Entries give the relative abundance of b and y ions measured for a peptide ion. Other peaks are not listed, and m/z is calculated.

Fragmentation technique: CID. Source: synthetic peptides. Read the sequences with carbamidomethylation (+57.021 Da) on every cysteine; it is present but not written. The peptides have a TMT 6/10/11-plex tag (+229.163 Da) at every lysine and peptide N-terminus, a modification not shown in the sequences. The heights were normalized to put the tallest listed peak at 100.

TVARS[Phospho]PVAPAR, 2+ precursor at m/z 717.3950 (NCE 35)
246.156 1 y2+
331.218 5 b1+
343.209 27 y3+
412.715 1 b5++
414.246 27 y4+
430.286 5 b2+
461.241 2 b6++
501.323 7 b3+
502.755 2 y9++
510.776 3 b7++
513.314 2 y5+
546.294 21 b8++
552.290 6 y10++
594.821 3 b9++
610.367 100 y6+
630.339 11 b10++
657.424 23 b4+
777.365 5 y7+
824.423 3 b5+
921.476 2 b6+
933.467 3 y8+
1004.504 4 y9+
1020.544 23 b7+
1091.581 33 b8+
1103.572 3 y10+
1188.634 2 b9+
1259.671 8 b10+

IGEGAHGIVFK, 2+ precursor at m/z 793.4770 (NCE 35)
343.254 19 b1+
376.276 46 y1+
397.722 3 b6++
400.276 10 b2+
426.232 9 b7++
465.292 6 y6++
482.774 3 b8++
500.811 2 y7++
523.344 87 y2+
529.318 63 b3+
532.309 4 b9++
586.340 31 b4+
593.843 1 y9++
605.843 1 b10++
622.413 100 y3+
657.377 59 b5+
735.497 22 y4+
851.457 33 b7+
929.577 62 y6+
964.541 58 b8+
1000.614 13 y7+
1057.636 64 y8+
1063.610 45 b9+
1186.678 7 y9+
1210.678 30 b10+
1243.700 47 y10+

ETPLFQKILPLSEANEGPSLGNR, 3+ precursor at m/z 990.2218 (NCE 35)
346.183 2 y3+
359.213 7 b1+
459.267 2 y4+
460.260 9 b2+
472.233 1 y9++
546.299 2 y5+
557.313 1 b3+
643.352 8 y6+
651.895 43 b7++
670.397 7 b4+
672.331 3 y13++
700.374 37 y7+
708.437 64 b8++
720.857 5 y14++
764.979 100 b9++
777.400 3 y15++
813.505 4 b10++
817.466 7 b5+
829.416 7 y8+
833.942 3 y16++
870.047 25 b11++
913.563 7 b12++
943.459 17 y9+
945.524 11 b6+
978.085 12 b13++
1012.570 6 y17++
1013.603 5 b14++
1014.496 23 y10+
1070.625 18 b15++
1076.600 5 y18++
1135.146 45 b16++
1143.539 5 y11+
1150.134 9 y19++
1163.657 11 b17++
1206.676 2 y20++
1212.183 3 b18++
1230.571 16 y12+
1255.202 40 y21++
1302.782 5 b7+
1305.726 25 y22++
1312.241 2 b20++
1340.752 2 b21++
1343.655 6 y13+
1397.773 19 b22++
1415.866 6 b8+
1440.708 96 y14+
1528.950 11 b9+
1553.792 21 y15+
1666.876 7 y16+
1826.119 1 b12+

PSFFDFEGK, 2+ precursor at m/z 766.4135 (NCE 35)
376.276 20 y1+
414.255 14 b2+
433.297 35 y2+
561.323 15 b3+
562.340 13 y3+
603.306 1 y8++
708.392 17 b4+
709.408 100 y4+
823.419 95 b5+
824.435 53 y5+
970.487 9 b6+
971.504 25 y6+
1099.530 27 b7+
1118.572 11 y7+
1156.551 10 b8+
1205.604 6 y8+

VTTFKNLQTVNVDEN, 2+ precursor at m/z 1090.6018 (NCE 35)
329.239 3 b1+
430.286 1 b2+
531.334 2 b3+
590.242 2 y5+
631.897 5 b7++
678.402 2 b4+
689.310 2 y6+
695.927 21 b8++
746.450 24 b9++
751.904 2 y11++
790.358 2 y7+
795.985 38 b10++
825.438 2 y12++
853.006 61 b11++
875.962 1 y13++
902.540 59 b12++
918.416 8 y8+
926.486 4 y14++
960.054 100 b13++
1024.575 60 b14++
1031.500 8 y9+
1035.660 9 b5+
1145.543 2 y10+
1149.703 6 b6+
1262.787 9 b7+
1390.846 12 b8+
1491.894 5 b9+
1502.801 1 y11+
1590.962 7 b10+
1649.870 1 y12+
1705.005 1 b11+
1851.965 2 y14+

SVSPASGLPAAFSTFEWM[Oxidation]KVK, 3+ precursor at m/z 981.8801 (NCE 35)
376.276 29 y1+
416.271 14 b2+
503.303 43 b3+
583.362 14 y5++
758.425 14 b6+
815.446 29 b7+
832.602 14 y3+
928.530 100 b8+
960.029 29 y12++
1008.555 57 y13++
1093.608 14 y15++
1137.124 14 y16++
1165.717 14 y5+
1167.657 29 b11+
1221.169 43 y18++
1235.148 29 b19++
1264.685 57 y19++
1284.682 57 b20++
1314.725 29 b12+

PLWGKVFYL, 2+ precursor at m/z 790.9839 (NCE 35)
440.307 28 b2+
442.234 2 y3+
520.836 37 b5++
541.302 1 y4+
570.371 55 b6++
571.334 20 y7++
626.386 25 b3+
627.876 6 y8++
643.905 100 b7++
683.408 7 b4+
725.437 79 b8++
898.560 6 y5+
955.581 46 y6+
1040.666 4 b5+
1139.734 3 b6+
1141.661 32 y7+
1254.745 7 y8+
1286.802 1 b7+

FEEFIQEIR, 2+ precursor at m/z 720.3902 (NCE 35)
288.203 37 y2+
377.239 21 b1+
417.246 6 y3+
467.753 2 y7++
506.281 43 b2+
545.304 12 y4+
635.324 59 b3+
658.388 15 y5+
782.392 92 b4+
805.457 56 y6+
895.476 80 b5+
934.499 49 y7+
1023.535 45 b6+
1063.542 43 y8+
1152.578 100 b7+
1265.661 38 b8+

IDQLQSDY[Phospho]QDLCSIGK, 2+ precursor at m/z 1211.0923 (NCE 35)
343.254 3 b1+
376.276 10 y1+
433.297 18 y2+
458.281 42 b2+
546.381 8 y3+
575.310 3 y8++
586.340 18 b3+
633.413 11 y4+
699.424 18 b4+
793.444 21 y5+
797.855 3 y11++
827.482 30 b5+
861.884 3 y12++
906.528 59 y6+
914.514 9 b6+
918.426 3 y13++
982.455 2 y14++
1021.555 17 y7+
1029.541 100 b7+
1039.969 5 y15++
1149.614 15 y8+
1272.571 7 b8+
1392.643 35 y9+
1400.630 9 b9+
1507.670 10 y10+
1515.657 34 b10+
1594.702 25 y11+
1628.741 11 b11+
1722.761 1 y12+
1788.771 7 b12+
1835.845 4 y13+
1875.803 2 b13+
1963.903 1 y14+
1988.887 2 b14+

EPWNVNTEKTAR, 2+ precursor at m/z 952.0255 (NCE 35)
359.213 20 b1+
456.266 1 b2+
631.357 2 y9++
642.345 5 b3+
704.462 14 y4+
724.396 4 y10++
756.388 9 b4+
772.923 100 y11++
778.927 3 b9++
829.451 4 b10++
833.504 4 y5+
855.456 8 b5+
864.970 6 b11++
934.552 20 y6+
969.499 2 b6+
1048.595 13 y7+
1070.547 2 b7+
1147.663 8 y8+
1199.589 7 b8+
1261.706 7 y9+
1447.786 3 y10+
1544.838 47 y11+
1556.847 1 b9+
1728.932 4 b11+

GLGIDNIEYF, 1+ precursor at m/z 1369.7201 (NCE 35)
400.276 4 b2+
457.297 10 b3+
570.381 14 b4+
685.408 89 b5+
799.451 42 b6+
800.346 9 y6+
912.535 43 b7+
913.430 4 y7+
1041.578 100 b8+
1083.536 2 y9+
1204.641 61 b9+

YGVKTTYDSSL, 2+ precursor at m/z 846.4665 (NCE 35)
393.234 1 b1+
450.255 1 b2+
504.318 2 b5++
549.323 2 b3+
554.842 6 b6++
636.374 5 b7++
685.304 2 y6+
693.887 100 b8++
737.403 37 b9++
780.919 6 b10++
786.352 1 y7+
906.581 2 b4+
1143.609 2 y8+
1299.699 3 y10+

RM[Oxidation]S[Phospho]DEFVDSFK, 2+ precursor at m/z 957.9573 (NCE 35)
376.276 24 y1+
386.271 5 b1+
523.344 6 y2+
533.307 2 b2+
546.225 1 b6++
595.759 1 b7++
610.376 100 y3+
653.273 9 b8++
691.808 3 y9++
696.789 2 b9++
700.305 2 b3+
725.403 14 y4+
765.325 3 y10++
770.323 14 b10++
815.332 37 b4+
824.472 11 y5+
944.375 5 b5+
971.540 12 y6+
1091.443 5 b6+
1100.583 46 y7+
1190.511 8 b7+
1215.609 14 y8+
1305.538 41 b8+
1382.608 4 y9+
1529.643 2 y10+
1539.639 3 b10+